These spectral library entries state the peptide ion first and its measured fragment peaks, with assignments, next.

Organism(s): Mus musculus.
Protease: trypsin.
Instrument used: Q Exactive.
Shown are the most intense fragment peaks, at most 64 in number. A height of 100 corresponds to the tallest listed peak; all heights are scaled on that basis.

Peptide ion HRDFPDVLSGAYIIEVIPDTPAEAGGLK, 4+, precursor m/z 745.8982
213.087 26 internal PD
215.139 5 internal IE-CO
221.129 23
227.176 6 internal II
233.128 26
243.133 12 internal IE
249.123 5
256.129 7
261.125 15
261.159 5
276.135 5
284.197 18
298.140 8 internal PAE
314.135 17 internal PDT
359.242 23
371.708 8 y8 2+
375.203 5
384.675 8 b6 2+
386.686 6
434.209 7 b7 2+
445.281 9 y5
474.267 20
504.319 14
519.269 6 y11-H2O 2+
528.273 21 y11 2+
534.267 5 b9 2+
553.773 22 b10-H2O 2+
562.781 20 b10 2+
585.306 6
598.298 74 b11 2+
603.311 39
665.830 20
679.831 100 b12 2+
722.382 15
723.374 7
736.374 70 b13 2+
742.416 40 y8
743.407 17
768.349 17 b6
772.358 5
789.390 69
792.915 17 b14 2+
793.410 18 b14 2+ 13C
796.371 20
843.465 29 y9
844.457 6
857.435 37 b15 2+
867.411 13 b7
868.418 15
888.458 29
907.455 7
936.503 6
958.477 6 y10
980.484 6 b8
1019.504 49
1021.516 13
1033.420 6
1037.532 8 y11-H2O
1055.538 100 y11
1132.578 16
1144.489 7
1195.593 18 b11
1244.672 12
1358.640 16 b12
Estimated probability: 99%

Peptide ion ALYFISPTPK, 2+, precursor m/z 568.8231
84.045 6
84.081 11 immonium K-NH3
86.097 79 immonium L/I
87.056 4
88.040 3
91.055 3
101.072 3
102.056 2
110.072 15
119.049 2
120.081 21 immonium F
129.103 13 y1-H2O
130.087 2 y1-NH3
136.076 100 immonium Y
147.113 6 y1
157.134 52 a2
159.091 4
159.113 3
169.133 2
170.061 3
171.113 3 internal PT-CO
175.119 6
181.098 3 internal PT-H2O
185.092 3 internal SP
185.129 22 b2
199.107 4 internal PT
199.181 4
201.124 2 internal IS
217.134 3
223.156 2
226.155 7 y2-H2O
227.176 2
233.165 3 internal FI-CO
244.166 36 y2
245.129 2
249.161 3 internal LY-CO
261.158 1 internal FI
267.108 2
272.174 2
277.155 2 internal LY
283.144 21 internal YF-CO
286.141 3 internal SPT
292.129 2
303.170 4
311.139 10 internal YF
319.703 3
338.146 2
345.216 3 y3
348.192 12 b3
355.199 4
424.260 11 y4-H2O
425.258 2
442.266 11 y4
511.281 3
529.299 21 y5
540.263 3
548.286 2
624.370 3 y6-H2O
638.398 3
642.383 20 y6
772.445 1
789.450 19 y7
952.521 10 y8
1044.532 4
Estimated probability: 99%